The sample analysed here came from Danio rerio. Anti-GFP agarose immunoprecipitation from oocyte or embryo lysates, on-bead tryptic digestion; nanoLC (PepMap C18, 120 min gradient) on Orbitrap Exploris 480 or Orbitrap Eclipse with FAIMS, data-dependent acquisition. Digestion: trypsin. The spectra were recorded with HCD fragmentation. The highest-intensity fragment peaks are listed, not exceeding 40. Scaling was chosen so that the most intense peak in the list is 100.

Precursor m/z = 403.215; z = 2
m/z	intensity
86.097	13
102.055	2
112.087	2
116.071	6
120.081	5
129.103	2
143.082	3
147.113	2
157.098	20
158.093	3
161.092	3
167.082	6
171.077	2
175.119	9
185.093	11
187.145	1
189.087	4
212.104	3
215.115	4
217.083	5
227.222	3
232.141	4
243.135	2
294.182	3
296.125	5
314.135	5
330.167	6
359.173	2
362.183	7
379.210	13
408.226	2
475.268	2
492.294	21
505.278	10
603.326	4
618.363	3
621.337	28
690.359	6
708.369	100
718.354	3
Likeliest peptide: PSELFGR, probability 99%
Theoretical neutral mass: 804.4130 Da; Cleavages seen: 6 of 6; Species: Danio rerio; Neutral mass: 804.415 Da
Peak assignments: y6 (708.369), y5 (621.337), y4 (492.294), a2 (157.098), y3 (379.210), Imm-L/I (86.097), b2 (185.093), y1 (175.119), y3-NH3 (362.183), y6-H2O (690.359), b2-H2O (167.082), int(SEL) (330.167), b3-H2O (296.125), b3 (314.135), int(SE) (217.083), Imm-F (120.081), y2 (232.141), y5-H2O (603.326), y2-NH3 (215.115), int(SE-CO) (189.087), y1-NH3 (158.093), Imm-E (102.055), y4-NH3 (475.268), Imm-R-NH3 (112.087), int(EL) (243.135)